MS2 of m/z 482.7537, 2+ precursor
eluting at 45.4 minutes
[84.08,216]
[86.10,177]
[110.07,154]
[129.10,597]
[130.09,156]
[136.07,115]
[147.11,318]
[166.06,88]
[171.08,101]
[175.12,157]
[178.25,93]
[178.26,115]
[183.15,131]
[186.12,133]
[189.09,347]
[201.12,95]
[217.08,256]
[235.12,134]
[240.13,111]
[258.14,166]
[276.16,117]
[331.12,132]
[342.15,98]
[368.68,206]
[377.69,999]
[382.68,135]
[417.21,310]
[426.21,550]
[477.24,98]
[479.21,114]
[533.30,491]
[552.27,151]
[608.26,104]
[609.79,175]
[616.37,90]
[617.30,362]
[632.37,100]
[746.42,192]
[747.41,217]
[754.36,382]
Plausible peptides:
  LPHGFHEK, probability 0.99
PTMs: none; Chemical formula: C45H65N13O11; Calculated mass: 963.4926 Da; Share of listed intensity explained: 58%; Cleavages seen: 5 of 7; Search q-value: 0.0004; Residues whose order the peaks leave open: G4-H6
Peaks accounted for: imm. K-NH3 at 84.08, imm. L/I at 86.10, imm. H at 110.07, y1-H2O at 129.10, y1-NH3 at 130.09, y1 at 147.11, a2 at 183.15, internal PH at 235.12, y2-H2O at 258.14, y2 at 276.16, internal HGF at 342.15, y6-H2O(2+) at 368.68, y6(2+) at 377.69, y7-H2O(2+) at 417.21, y7(2+) at 426.21, y5 at 617.30, y6 at 754.36

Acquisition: The sample: organism: Saccharomyces cerevisiae. The digesting enzyme was trypsin. Fragmentation was carried out by HCD.